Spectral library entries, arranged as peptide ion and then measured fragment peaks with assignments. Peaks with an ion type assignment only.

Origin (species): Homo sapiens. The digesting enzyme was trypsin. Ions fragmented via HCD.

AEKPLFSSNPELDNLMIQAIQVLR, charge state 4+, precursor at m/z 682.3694
[120.081,8] (immonium F)
[173.093,4] (a2)
[175.120,18] (y1)
[183.150,4] (internal PL-CO)
[199.108,5] (internal PE-CO)
[201.088,6] (b2)
[211.145,7] (internal PL)
[227.103,15] (internal PE)
[230.079,6] (internal DN)
[242.151,19] (internal IQ)
[288.204,12] (y2)
[313.188,8] (internal IQA)
[314.712,5] (y5^2)
[340.188,7] (internal PEL)
[343.163,13] (internal LDN)
[358.213,4] (internal PLF)
[387.273,21] (y3)
[455.216,14] (internal PELD)
[470.799,5] (y8^2)
[498.307,7] (y4-NH3)
[515.332,54] (y4)
[539.320,6] (b5)
[569.260,12] (internal PELDN)
[628.416,59] (y5)
[646.320,8] (internal PLFSSN)
[686.389,15] (b6)
[699.454,96] (y6)
[714.857,5] (b13^2)
[763.367,7] (b14-NH3^2)
[763.872,8] (b14-NH3^2 isotope)
[771.882,8] (b14^2)
[773.422,7] (b7)
[810.491,17] (y7-NH3)
[819.911,15] (b15-NH3^2)
[827.513,100] (y7)
[842.445,6] (b8-H2O)
[860.453,9] (b8)
[876.993,5] (y15^2)
[877.493,7] (y15^2 isotope)
[940.599,53] (y8)
[957.474,7] (b9-NH3)
[974.497,21] (b9)
[1071.640,22] (y9)
[1200.587,5] (b11)
Estimated confidence: firm

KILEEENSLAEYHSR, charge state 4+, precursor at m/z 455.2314
[136.076,13] (immonium Y)
[157.134,11] (internal LA-CO)
[173.093,20] (internal AE-CO)
[173.129,47] (internal SL-CO)
[174.088,8] (internal NS-CO)
[175.119,19] (y1)
[185.129,15] (internal LA)
[201.087,26] (internal AE)
[201.123,23] (internal SL)
[202.082,16] (internal NS)
[215.140,10] (internal LE-CO)
[224.176,8] (b2-H2O)
[242.186,15] (b2)
[243.134,20] (internal LE)
[259.093,19] (internal EE)
[262.151,49] (y2)
[297.156,13] (internal NSL-H2O)
[315.167,19] (internal NSL)
[327.276,11] (a3)
[337.259,19] (b3-H2O)
[338.245,13] (b3-NH3)
[355.270,44] (b3)
[372.176,15] (internal LEE)
[381.681,25] (y6^2)
[399.212,53] (y3)
[466.303,21] (b4-H2O)
[481.739,8] (y8^2)
[484.314,42] (b4)
[501.218,12] (internal LEEE)
[530.250,12] (y9-NH3^2)
[562.274,100] (y4)
[585.362,8] (a5)
[595.346,23] (b5-H2O)
[613.356,60] (b5)
[673.309,8] (y5-H2O)
[691.316,74] (y5)
[724.393,10] (b6-H2O)
[742.398,29] (b6)
[762.353,94] (y6)
[856.445,11] (b7)
[875.435,13] (y7)
[925.462,8] (b8-H2O)
Estimated confidence: firm